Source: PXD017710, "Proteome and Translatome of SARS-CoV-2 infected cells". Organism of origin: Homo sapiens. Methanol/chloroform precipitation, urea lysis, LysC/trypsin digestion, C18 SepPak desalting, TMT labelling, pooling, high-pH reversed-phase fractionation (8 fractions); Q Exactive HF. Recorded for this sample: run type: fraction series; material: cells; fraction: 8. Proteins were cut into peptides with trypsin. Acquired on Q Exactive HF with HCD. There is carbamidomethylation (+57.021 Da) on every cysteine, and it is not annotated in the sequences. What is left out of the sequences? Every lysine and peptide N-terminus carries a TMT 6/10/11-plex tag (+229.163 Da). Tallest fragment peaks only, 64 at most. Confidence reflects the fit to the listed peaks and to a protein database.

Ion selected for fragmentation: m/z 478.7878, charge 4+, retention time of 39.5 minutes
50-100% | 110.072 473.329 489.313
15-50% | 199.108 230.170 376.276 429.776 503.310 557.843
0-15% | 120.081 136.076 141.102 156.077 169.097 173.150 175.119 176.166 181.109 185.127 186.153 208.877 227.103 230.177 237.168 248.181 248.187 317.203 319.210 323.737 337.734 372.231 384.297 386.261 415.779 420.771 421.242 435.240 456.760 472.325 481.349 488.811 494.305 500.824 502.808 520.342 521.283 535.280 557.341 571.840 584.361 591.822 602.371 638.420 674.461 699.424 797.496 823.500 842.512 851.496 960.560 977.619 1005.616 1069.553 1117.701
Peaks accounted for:
* 376.276 = y(1)
* 473.329 = y(2)
* 237.168 = y(2)²⁺
* 602.371 = y(3)
* 699.424 = y(4)
* 317.203 = b(1)
* 674.461 = b(2)
* 337.734 = b(2)²⁺
* 386.261 = b(3)²⁺
* 429.776 = b(4)²⁺
* 1005.616 = b(5)
* 503.310 = b(5)²⁺
* 571.840 = b(6)²⁺
* 584.361 = y(3)-H2O
* 420.771 = b(4)-H2O²⁺
* 494.305 = b(5)-H2O²⁺
* 977.619 = a(5)
* 141.102 = int(AP-CO)
* 169.097 = int(AP)
* 199.108 = int(PE-CO)
* 227.103 = int(PE)
* 110.072 = imm. H
* 120.081 = imm. F
* 230.170 = whole tag
Peptide: SKPSFHAPEPK
Estimated confidence: confident, 99%
Lower-ranked matches: none
Mods: only the fixed ones
Chemical formula: C80[13C]12H145N18[15N]3O22
Mass error: +1.8 ppm
Intensity explained: 63%
Protein match: Mitogen-activated protein kinase kinase kinase kinase 4 (MAP4K4, O95819)
Species: Homo sapiens
Observed mass: 1911.122 Da
Stretches of unproven order: none